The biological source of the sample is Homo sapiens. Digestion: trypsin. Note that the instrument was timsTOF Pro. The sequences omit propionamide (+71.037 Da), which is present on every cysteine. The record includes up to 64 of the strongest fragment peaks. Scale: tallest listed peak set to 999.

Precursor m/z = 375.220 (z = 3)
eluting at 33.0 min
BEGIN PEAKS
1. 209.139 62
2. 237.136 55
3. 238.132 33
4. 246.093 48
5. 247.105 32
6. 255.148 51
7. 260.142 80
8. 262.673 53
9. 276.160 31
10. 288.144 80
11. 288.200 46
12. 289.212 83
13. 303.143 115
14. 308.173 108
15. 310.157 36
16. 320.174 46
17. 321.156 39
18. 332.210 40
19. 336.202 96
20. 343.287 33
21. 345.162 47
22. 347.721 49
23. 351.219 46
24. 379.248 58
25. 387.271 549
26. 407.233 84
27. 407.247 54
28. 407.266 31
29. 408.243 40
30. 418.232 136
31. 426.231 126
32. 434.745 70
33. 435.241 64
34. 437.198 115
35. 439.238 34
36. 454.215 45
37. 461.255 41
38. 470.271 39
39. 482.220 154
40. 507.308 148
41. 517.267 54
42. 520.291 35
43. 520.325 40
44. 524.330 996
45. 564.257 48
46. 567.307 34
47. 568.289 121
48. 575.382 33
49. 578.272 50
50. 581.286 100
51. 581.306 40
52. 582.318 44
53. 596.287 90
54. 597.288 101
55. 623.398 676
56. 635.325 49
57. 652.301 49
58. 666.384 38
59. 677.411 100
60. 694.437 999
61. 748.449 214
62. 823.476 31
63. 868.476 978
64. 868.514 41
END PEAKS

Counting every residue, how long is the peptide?
Residues: 10.

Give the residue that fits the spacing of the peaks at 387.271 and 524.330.
For a gap of 137.059, the match is histidine (H), with residue mass 137.059.

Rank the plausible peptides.
AALCAVHVIR - 0.99

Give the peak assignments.
y2 +IR 288.200; y3 +V 387.271; y4 +H 524.330; y4++ 262.673; y5 +V 623.398; y6 +A 694.437; y6++ 347.721; y7 +C 868.476; y7++ 434.745; y4-NH3 507.308; y6-NH3 677.411; y7-NH3++ 426.231; internal VH-CO 209.139; internal VH 237.136; internal CA 246.093; internal AVH 308.173; internal VHV 336.202; internal CAV 345.162; internal CAVH 482.220

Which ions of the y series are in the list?
y2, y3, y4, y5, y6 and y7.

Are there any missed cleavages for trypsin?
No missed sites.

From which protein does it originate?
AP-1 complex subunit gamma-1 (AP1G1, O43747), residues 157 to 166.